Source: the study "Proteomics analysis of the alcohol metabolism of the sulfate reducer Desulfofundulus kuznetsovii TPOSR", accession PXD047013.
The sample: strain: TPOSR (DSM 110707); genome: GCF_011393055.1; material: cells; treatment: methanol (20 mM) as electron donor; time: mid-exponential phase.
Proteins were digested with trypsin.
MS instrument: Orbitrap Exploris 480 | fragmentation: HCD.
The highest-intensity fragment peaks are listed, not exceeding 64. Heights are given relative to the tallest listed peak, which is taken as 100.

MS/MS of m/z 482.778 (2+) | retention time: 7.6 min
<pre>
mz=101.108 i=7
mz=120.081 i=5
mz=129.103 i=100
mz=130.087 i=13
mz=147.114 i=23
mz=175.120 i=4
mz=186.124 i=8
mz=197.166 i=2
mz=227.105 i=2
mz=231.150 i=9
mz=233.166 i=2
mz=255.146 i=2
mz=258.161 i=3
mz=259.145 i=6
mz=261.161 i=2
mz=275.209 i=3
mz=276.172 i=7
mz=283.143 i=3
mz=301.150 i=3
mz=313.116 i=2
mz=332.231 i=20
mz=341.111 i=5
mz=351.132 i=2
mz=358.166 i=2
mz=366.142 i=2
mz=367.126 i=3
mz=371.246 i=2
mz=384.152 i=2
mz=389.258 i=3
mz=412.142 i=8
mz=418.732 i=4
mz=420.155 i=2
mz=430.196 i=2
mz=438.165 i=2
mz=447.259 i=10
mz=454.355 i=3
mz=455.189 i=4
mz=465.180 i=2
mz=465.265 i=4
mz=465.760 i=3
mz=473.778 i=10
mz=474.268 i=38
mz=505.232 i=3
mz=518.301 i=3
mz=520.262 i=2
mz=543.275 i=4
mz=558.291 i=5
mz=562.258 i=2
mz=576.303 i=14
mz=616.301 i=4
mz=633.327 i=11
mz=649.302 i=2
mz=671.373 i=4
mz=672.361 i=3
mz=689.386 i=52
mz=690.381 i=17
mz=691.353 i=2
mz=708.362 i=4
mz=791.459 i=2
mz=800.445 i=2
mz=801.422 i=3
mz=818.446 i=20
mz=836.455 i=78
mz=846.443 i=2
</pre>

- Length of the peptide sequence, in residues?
  A total of 8 residues.

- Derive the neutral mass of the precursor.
  Mass (neutral) 963.541 Da, computed as (m/z − 1.00728) × 2.

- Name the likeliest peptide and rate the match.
  KFLEDGKK, 99%

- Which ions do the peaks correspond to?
  * 147.114 = y1
* 275.209 = y2
* 332.231 = y3
* 447.259 = y4
* 576.303 = y5
* 689.386 = y6
* 836.455 = y7
* 418.732 = y7++
* 276.172 = b2
* 389.258 = b3
* 518.301 = b4
* 633.327 = b5
* 818.446 = b7
* 129.103 = y1-H2O
* 130.087 = y1-NH3
* 558.291 = y5-H2O
* 671.373 = y6-H2O
* 672.361 = y6-NH3
* 258.161 = b2-H2O
* 259.145 = b2-NH3
* 371.246 = b3-H2O
* 616.301 = b5-NH3
* 801.422 = b7-NH3
* 101.108 = a1
* 473.778 = p-H2O++
* 474.268 = p-NH3++
* 186.124 = internal-GK
* 233.166 = internal-FL-CO
* 261.161 = internal-FL
* 301.150 = internal-DGK
* 358.166 = internal-LED
* 430.196 = internal-EDGK
* 505.232 = internal-FLED
* 120.081 = imm F